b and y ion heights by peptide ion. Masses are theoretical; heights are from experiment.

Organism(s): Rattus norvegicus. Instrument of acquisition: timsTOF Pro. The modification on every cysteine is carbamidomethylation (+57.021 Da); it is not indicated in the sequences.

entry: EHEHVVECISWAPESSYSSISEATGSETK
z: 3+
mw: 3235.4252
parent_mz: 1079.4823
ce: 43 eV
521.257:21 y5,610.772:31 b10++,622.304:17 y6,632.279:23 b5,693.341:37 y7,703.812:40 b11++,
731.347:58 b6,739.330:82 b12++,787.856:40 b13++,822.384:18 y8,852.378:100 b14++,880.397:56 y17++,
895.894:44 b15++,909.416:21 y9,915.916:32 y18++,939.410:31 b16++,1008.955:57 y19++,1020.420:12 b8,
1020.941:41 b17++,1022.500:19 y10,1052.471:40 y20++,1064.458:35 b18++,1109.013:34 y21++,1109.532:33 y11,
1133.504:18 b9,1164.516:20 b20++,1196.564:31 y12,1220.536:6 b10,1272.553:35 b22++,1358.595:25 b24++,
1359.627:34 y13,1406.616:18 b11,1446.659:5 y14,1477.653:26 b12

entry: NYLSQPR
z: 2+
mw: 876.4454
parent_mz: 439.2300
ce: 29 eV
272.172:13 y2,278.114:13 b2,391.198:15 b3,400.230:22 y3,487.262:65 y4,600.346:100 y5,
763.410:16 y6

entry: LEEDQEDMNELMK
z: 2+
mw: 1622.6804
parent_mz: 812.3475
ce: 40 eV
243.134:68 b2,278.153:60 y2,372.177:95 b3,487.203:100 b4,520.280:61 y4,615.262:62 b5,
634.323:62 y5,744.305:72 b6,765.363:90 y6,880.390:60 y7,990.372:54 b8,1009.433:52 y8,
1104.415:37 b9,1137.491:62 y9,1252.518:72 y10,1381.561:66 y11

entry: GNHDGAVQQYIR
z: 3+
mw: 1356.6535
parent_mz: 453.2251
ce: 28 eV
288.203:39 y2,424.158:32 b4,451.266:50 y3,454.204:54 b9++,481.179:55 b5,525.272:57 y9++,
552.216:65 b6,579.325:60 y4,651.284:47 b7,707.383:100 y5,779.343:39 b8,806.452:38 y6

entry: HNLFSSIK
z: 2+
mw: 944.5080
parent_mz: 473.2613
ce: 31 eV
252.109:100 b2,365.193:58 b3,434.261:42 y4,512.262:58 b4,581.329:69 y5,599.294:58 b5,
686.326:83 b6,694.413:24 y6,808.456:71 y7